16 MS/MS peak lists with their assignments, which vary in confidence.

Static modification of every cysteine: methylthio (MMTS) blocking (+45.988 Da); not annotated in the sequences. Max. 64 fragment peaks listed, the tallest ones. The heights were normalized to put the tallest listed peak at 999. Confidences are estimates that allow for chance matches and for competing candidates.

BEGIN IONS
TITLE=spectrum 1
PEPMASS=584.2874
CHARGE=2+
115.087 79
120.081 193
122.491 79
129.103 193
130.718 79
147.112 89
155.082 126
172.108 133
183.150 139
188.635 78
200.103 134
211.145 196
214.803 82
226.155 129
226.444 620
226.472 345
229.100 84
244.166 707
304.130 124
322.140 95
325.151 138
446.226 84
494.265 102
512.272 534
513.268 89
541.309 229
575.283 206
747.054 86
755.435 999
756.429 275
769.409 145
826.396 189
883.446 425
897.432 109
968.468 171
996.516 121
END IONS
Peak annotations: Imm-F = 120.081 | y1-H2O = 129.103 | y1 = 147.112 | a2 = 172.108 | b2 = 200.103 | b4-NH3 = 325.151 | parent-H2O²⁺ = 575.283 | y7 = 826.396 | y8 = 897.432 | y9 = 968.468
Suggested sequence: QAAAAACQLFK
Certainty: fairly confident

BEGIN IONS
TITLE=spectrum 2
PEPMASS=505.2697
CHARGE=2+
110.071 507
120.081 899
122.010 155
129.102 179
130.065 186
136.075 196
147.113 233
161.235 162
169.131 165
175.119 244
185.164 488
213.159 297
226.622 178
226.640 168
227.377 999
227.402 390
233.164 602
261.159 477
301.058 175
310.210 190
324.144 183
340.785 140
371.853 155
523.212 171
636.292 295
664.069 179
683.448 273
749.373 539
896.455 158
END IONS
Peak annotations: Imm-F = 120.081 | y1 = 175.119 | a2 = 233.164 | b2 = 261.159 | y4 = 523.212 | y5 = 636.292 | y6 = 749.373 | y7 = 896.455
Suggested sequence: LFIIQACR
Certainty: leaning
Close rivals: IFIIQACR - doubtful
The I/L forms fit the peaks equally well.

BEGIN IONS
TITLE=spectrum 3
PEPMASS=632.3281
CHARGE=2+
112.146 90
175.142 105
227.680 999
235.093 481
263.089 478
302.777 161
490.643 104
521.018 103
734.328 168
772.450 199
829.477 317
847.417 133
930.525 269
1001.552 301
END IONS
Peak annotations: a2 = 235.093 | b2 = 263.089 | y8 = 772.450 | y9 = 829.477 | y10 = 930.525 | y11 = 1001.552
Suggested sequence: CLATGPGIASTVK
Certainty: fairly confident

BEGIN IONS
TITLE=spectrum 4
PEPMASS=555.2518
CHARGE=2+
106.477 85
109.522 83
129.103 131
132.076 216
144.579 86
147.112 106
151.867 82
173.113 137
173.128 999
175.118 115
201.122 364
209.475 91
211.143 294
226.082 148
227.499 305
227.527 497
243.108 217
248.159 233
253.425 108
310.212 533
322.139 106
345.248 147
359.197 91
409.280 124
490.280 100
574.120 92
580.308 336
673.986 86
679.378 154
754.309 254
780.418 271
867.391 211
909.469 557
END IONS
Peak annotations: y1-H2O = 129.103 | y1 = 147.112 | b2-NH3 = 226.082 | b2 = 243.108 | y2 = 248.159 | y4 = 490.280 | y6 = 754.309 | y7 = 867.391
Suggested sequence: NQLCDLETK
Certainty: confident

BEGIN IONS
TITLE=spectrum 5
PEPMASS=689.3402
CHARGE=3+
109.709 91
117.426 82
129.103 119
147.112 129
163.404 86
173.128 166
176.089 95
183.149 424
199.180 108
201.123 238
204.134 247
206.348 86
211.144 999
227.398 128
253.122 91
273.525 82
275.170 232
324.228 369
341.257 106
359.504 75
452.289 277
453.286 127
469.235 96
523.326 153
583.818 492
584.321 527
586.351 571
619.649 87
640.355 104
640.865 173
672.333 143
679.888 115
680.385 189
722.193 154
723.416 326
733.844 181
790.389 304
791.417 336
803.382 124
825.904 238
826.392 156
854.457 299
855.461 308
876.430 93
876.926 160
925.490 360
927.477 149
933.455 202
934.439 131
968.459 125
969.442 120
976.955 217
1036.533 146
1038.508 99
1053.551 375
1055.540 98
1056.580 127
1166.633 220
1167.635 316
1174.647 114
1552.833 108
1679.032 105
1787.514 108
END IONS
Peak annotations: y1-H2O = 129.103 | y1 = 147.112 | a2 = 173.128 | b2 = 201.123 | b5-H2O = 469.235 | y13²⁺ = 733.844 | y14²⁺ = 790.389 | y15²⁺ = 825.904 | y7 = 826.392 | y16²⁺ = 876.430 | y16²⁺ isotope = 876.926 | y17²⁺ = 933.455 | y18-NH3²⁺ = 968.459 | y18²⁺ = 976.955
Suggested sequence: ISNTAISISDHTALAQFCK
Certainty: fairly confident

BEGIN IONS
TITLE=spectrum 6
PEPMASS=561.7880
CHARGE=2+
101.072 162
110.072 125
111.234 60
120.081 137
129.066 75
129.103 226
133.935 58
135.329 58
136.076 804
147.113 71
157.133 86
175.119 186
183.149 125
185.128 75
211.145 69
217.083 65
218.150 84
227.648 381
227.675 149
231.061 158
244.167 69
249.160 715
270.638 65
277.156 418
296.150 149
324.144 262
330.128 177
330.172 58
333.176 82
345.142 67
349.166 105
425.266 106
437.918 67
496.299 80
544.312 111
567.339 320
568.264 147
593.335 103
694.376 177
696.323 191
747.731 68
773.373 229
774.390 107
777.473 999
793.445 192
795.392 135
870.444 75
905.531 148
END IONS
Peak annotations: Imm-F = 120.081 | y1-H2O = 129.103 | y1 = 147.113 | y2 = 218.150 | b2 = 231.061 | b3 = 330.128 | y3 = 333.176 | y5 = 593.335 | y6 = 694.376 | y7 = 793.445
Suggested sequence: DDVVTFIDAK
Certainty: fairly confident

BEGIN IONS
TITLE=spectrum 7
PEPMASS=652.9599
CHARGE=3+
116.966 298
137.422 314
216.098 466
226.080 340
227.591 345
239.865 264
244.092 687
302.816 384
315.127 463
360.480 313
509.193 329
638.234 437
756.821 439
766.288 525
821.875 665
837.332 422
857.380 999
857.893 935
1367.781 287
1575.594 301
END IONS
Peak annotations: a2 = 216.098 | b2-H2O = 226.080 | b2 = 244.092 | b3 = 315.127 | y4 = 509.193 | y5 = 638.234 | y14-NH3²⁺ = 756.821 | y6 = 766.288 | y15²⁺ = 821.875 | y7 = 837.332 | y16²⁺ = 857.380
Suggested sequence: NEAIQAAHDAVAQEGQCR
Certainty: fairly confident

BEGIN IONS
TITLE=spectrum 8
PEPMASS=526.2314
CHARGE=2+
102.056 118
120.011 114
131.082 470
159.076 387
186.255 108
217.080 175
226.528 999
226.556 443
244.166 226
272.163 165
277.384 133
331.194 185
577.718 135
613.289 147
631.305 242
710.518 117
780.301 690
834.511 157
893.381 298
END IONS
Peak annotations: a2 = 131.082 | b2 = 159.076 | y2 = 244.166 | b3 = 272.163 | y3 = 331.194 | y6-H2O = 613.289 | y6 = 631.305 | y7 = 780.301 | y8 = 893.381
Suggested sequence: SALCNADSPK
Certainty: confident

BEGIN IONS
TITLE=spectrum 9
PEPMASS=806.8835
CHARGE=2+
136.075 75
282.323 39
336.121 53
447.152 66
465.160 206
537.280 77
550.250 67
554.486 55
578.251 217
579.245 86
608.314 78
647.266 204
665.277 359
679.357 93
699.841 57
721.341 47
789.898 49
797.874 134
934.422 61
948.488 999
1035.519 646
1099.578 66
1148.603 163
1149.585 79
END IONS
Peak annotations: no assignments
Suggested sequence: no peptide assigned

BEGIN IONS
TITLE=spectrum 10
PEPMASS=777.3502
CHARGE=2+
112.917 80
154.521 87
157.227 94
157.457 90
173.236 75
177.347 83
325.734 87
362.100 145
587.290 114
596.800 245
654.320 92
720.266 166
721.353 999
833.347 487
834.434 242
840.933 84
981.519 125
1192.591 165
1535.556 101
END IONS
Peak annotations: b3 = 362.100 | y11²⁺ = 596.800 | y12²⁺ = 654.320 | b6 = 720.266 | y7 = 721.353 | b7 = 833.347 | y8 = 834.434 | y9 = 981.519 | y11 = 1192.591
Suggested sequence: MDDPNFIPFGGDTK
Certainty: fairly confident

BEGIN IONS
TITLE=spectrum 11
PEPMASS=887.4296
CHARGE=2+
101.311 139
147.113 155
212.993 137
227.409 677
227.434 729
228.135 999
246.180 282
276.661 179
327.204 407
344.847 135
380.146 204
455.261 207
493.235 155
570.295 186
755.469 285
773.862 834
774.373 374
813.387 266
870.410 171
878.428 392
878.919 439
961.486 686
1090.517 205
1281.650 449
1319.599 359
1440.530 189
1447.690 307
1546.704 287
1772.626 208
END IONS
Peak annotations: y1 = 147.113 | b2 = 228.135 | y2 = 246.180 | b3 = 327.204 | b4 = 455.261 | b5 = 570.295 | y7 = 755.469 | y14²⁺ = 773.862 | b7 = 813.387 | b8 = 870.410 | parent-H2O²⁺ = 878.428 | parent-NH3²⁺ = 878.919 | y9 = 961.486 | y10 = 1090.517 | y12 = 1319.599 | y14 = 1546.704
Suggested sequence: VQVQDNEGCPVEALVK
Certainty: confident

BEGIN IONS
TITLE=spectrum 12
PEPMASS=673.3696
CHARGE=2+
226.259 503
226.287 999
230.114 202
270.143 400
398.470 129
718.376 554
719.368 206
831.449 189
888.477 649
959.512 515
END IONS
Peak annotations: b3-H2O = 270.143 | y7 = 718.376 | y8 = 831.449 | y9 = 888.477 | y10 = 959.512
Suggested sequence: VSTVAGIGIQGTDK
Certainty: fairly confident

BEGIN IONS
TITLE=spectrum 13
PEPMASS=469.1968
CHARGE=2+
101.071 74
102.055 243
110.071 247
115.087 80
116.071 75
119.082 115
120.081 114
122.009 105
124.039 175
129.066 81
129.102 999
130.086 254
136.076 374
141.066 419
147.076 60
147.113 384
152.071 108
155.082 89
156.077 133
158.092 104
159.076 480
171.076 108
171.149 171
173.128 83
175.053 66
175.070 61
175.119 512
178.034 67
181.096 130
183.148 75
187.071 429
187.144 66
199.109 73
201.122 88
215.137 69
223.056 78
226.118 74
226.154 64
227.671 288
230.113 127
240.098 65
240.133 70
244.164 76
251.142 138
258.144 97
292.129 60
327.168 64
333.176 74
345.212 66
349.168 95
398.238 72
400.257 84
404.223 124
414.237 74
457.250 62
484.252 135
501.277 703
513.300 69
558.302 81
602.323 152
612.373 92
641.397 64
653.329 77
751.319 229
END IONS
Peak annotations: Imm-Q = 101.071 | Imm-E = 102.055 | y1-NH3 = 158.092 | a2 = 159.076 | y1 = 175.119 | b2 = 187.071 | y4²⁺ = 251.142 | int. PTQ = 327.168 | y3 = 404.223 | y4-NH3 = 484.252 | y4 = 501.277 | y5 = 602.323 | y6 = 751.319
Suggested sequence: GECTPTQR
Certainty: confident

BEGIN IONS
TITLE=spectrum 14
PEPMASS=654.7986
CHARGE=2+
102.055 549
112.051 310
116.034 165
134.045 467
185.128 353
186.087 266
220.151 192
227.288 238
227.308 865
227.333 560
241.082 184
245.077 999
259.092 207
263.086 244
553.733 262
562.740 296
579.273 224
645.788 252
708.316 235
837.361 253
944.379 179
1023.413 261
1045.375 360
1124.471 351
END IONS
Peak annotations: Imm-E = 102.055 | b2 = 185.128 | y12-H2O²⁺ = 553.733 | y12²⁺ = 562.740 | y7 = 579.273 | parent-H2O²⁺ = 645.788 | y8 = 708.316 | y9 = 837.361 | y11 = 1023.413 | y12 = 1124.471
Suggested sequence: LATGEEEGGGSSSK
Certainty: fairly confident

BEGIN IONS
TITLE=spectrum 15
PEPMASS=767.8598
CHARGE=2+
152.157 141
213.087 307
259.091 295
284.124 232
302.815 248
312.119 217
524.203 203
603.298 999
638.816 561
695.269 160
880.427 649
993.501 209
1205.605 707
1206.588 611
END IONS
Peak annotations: int. PD = 213.087 | b2 = 259.091 | int. APD = 284.124 | b3-H2O = 312.119 | b5-H2O = 524.203 | y10²⁺ = 603.298 | y11²⁺ = 638.816 | y7 = 880.427 | y8 = 993.501 | y10 = 1205.605
Suggested sequence: EEAPDILCLQETK
Certainty: fairly confident

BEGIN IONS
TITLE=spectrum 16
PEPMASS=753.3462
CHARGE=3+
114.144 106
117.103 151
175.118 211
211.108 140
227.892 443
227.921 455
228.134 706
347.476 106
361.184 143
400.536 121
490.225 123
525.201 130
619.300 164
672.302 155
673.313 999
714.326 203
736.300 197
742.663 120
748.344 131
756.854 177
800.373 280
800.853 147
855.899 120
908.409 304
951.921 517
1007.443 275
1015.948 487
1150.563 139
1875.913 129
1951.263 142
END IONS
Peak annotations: y1 = 175.118 | b2-NH3 = 211.108 | b2 = 228.134 | y12²⁺ = 619.300 | y15-NH3²⁺ = 748.344 | y15²⁺ = 756.854 | y16²⁺ = 800.373 | y17-H2O²⁺ = 855.899 | y18²⁺ = 908.409 | y19²⁺ = 951.921 | y20-NH3²⁺ = 1007.443 | y20²⁺ = 1015.948 | y11 = 1150.563
Suggested sequence: VQQSSESSTSSPSQHEATPGAR
Certainty: fairly confident

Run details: Sample: Homo sapiens. The study introduces a peroxisome-targeted 3XHA epitope tag (PEROXO-Tag) and an anti-HA immunoprecipitation workflow for rapid isolation of peroxisomes from HEK293T cells, characterised by proteomics. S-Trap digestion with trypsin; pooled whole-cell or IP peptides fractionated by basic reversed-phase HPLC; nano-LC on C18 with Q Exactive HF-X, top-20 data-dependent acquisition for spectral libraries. Proteolysis was carried out with trypsin. The measurements were made on Q Exactive HF-X.